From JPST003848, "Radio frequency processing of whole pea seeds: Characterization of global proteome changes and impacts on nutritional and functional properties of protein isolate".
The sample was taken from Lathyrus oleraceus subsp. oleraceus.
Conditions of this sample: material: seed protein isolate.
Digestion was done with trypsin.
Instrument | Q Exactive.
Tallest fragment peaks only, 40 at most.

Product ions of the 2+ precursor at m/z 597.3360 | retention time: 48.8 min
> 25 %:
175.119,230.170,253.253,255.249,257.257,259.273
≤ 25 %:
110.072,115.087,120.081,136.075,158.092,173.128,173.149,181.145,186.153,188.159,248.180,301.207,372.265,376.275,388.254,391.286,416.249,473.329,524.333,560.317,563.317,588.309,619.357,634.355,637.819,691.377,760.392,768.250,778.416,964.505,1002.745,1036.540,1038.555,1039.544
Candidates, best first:
* [+229.1629]-WFAGSQIR [very strong, 99%]
Chemical formula: C53[13C]4H85N14[15N]O13
Theoretical neutral mass: 1192.6556 Da
Precursor error: +1.6 ppm
Share of listed intensity explained: 27%
Bonds covered: 6 of 7
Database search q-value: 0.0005
Residues the ladder does not order: Q6-I7
Identified fragments: {"120.081": "Imm-F", "158.092": "y1-NH3+", "175.119": "y1+", "230.170": "whole tag", "388.254": "a1+", "416.249": "b1+", "560.317": "y5+", "563.317": "b2+", "634.355": "b3+", "691.377": "b4+", "760.392": "b5-H2O+", "778.416": "b5+"}